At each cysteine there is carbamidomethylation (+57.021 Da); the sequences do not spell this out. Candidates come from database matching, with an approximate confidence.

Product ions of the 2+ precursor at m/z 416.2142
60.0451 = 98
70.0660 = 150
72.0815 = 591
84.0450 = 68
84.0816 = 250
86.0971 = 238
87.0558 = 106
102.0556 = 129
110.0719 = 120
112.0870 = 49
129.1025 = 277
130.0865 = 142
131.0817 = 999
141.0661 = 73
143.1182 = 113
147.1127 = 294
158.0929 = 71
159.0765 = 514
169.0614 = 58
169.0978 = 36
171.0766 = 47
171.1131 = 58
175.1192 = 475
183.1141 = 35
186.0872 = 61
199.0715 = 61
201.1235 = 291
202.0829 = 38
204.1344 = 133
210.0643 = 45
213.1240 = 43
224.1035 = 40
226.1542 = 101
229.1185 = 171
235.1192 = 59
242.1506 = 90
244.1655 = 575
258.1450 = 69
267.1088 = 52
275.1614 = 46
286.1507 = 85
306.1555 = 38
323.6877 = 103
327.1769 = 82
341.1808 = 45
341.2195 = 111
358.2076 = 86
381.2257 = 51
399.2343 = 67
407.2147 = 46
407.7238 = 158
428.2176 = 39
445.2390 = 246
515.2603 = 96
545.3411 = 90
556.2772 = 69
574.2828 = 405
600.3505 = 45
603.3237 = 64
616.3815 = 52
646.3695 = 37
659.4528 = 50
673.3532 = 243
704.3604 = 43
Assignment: SAVESNPK, probability 99%
PTMs: none; Calculated monoisotopic mass: 830.4134 Da; Error: +0.5 ppm; Share of listed intensity explained: 68%; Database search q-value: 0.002; Species: Caenorhabditis elegans; Specificity: one end was not made by the enzyme
Fragment annotation:
60.0451 = 98 "a1"
70.0660 = 150 "immonium P"
72.0815 = 591 "immonium V"
84.0450 = 68 "immonium E-H2O"
84.0816 = 250 "immonium K-NH3"
86.0971 = 238 "?"
87.0558 = 106 "immonium N"
102.0556 = 129 "immonium E"
110.0719 = 120 "?"
112.0870 = 49 "?"
129.1025 = 277 "y1-H2O"
130.0865 = 142 "y1-NH3"
131.0817 = 999 "a2"
141.0661 = 73 "b2-H2O"
143.1182 = 113 "internal AV-CO"
147.1127 = 294 "y1"
158.0929 = 71 "?"
159.0765 = 514 "b2"
169.0614 = 58 "?"
169.0978 = 36 "?"
171.0766 = 47 "?"
171.1131 = 58 "internal AV"
175.1192 = 475 "?"
183.1141 = 35 "?"
186.0872 = 61 "?"
199.0715 = 61 "?"
201.1235 = 291 "internal VE-CO"
202.0829 = 38 "internal SN"
204.1344 = 133 "?"
210.0643 = 45 "?"
213.1240 = 43 "?"
224.1035 = 40 "?"
226.1542 = 101 "y2-H2O"
229.1185 = 171 "internal VE"
235.1192 = 59 "?"
242.1506 = 90 "?"
244.1655 = 575 "y2"
258.1450 = 69 "b3"
267.1088 = 52 "?"
275.1614 = 46 "?"
286.1507 = 85 "?"
306.1555 = 38 "?"
323.6877 = 103 "?"
327.1769 = 82 "?"
341.1808 = 45 "y3-NH3"
341.2195 = 111 "?"
358.2076 = 86 "y3"
381.2257 = 51 "?"
399.2343 = 67 "?"
407.2147 = 46 "?"
407.7238 = 158 "?"
428.2176 = 39 "y4-NH3"
445.2390 = 246 "y4"
515.2603 = 96 "?"
545.3411 = 90 "?"
556.2772 = 69 "y5-H2O"
574.2828 = 405 "y5"
600.3505 = 45 "?"
603.3237 = 64 "?"
616.3815 = 52 "?"
646.3695 = 37 "?"
659.4528 = 50 "?"
673.3532 = 243 "y6"
704.3604 = 43 "?"

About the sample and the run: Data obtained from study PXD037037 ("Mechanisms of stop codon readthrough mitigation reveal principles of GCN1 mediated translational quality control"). The study's record names Caenorhabditis elegans and Homo sapiens. Cleavage enzyme: trypsin. Instrument: Q Exactive HF, HCD.